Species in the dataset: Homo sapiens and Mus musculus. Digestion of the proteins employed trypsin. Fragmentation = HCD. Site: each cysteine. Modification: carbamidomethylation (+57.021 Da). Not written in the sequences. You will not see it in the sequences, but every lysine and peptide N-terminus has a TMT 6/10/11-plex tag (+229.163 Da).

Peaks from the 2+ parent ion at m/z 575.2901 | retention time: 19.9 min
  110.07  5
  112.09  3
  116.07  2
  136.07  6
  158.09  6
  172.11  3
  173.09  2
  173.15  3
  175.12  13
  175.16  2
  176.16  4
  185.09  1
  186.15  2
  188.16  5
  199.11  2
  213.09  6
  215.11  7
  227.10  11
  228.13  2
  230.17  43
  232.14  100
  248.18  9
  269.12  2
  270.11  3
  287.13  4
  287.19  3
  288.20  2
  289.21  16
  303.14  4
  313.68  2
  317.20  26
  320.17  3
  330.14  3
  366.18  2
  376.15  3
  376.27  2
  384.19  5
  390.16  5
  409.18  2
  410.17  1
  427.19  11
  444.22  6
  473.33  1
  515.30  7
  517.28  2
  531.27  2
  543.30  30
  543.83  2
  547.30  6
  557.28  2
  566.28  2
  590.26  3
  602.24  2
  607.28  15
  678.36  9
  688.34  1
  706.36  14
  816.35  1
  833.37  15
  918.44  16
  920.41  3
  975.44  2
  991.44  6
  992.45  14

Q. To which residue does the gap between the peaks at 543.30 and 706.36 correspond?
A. Delta = 163.06; match: tyrosine (Y) (residue mass 163.06).

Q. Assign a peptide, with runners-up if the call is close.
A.
1. SPEYPDGR: 0.99

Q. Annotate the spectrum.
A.
175.12 → y1
232.14 → y2
444.22 → y4
607.28 → y5
833.37 → y7
317.20 → b1
543.30 → b3
706.36 → b4
918.44 → b6
158.09 → y1-17
215.11 → y2-17
330.14 → y3-17
427.19 → y4-17
590.26 → y5-17
816.35 → y7-17
688.34 → b4-18
289.21 → a1
515.30 → a3
678.36 → a4
566.28 → precursor-18(2+)
185.09 → internal PD-28
199.11 → internal PE-28
213.09 → internal PD
227.10 → internal PE
270.11 → internal PDG
376.15 → internal YPD
390.16 → internal PEY
602.24 → internal PEYPD
112.09 → imm. R-17
136.07 → imm. Y
230.17 → tag ion

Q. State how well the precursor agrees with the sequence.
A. Taking 575.2905 as the calculated m/z, the error equals -0.7 ppm.

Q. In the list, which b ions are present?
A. b1, b3, b4 and b6.

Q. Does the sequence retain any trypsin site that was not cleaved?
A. No.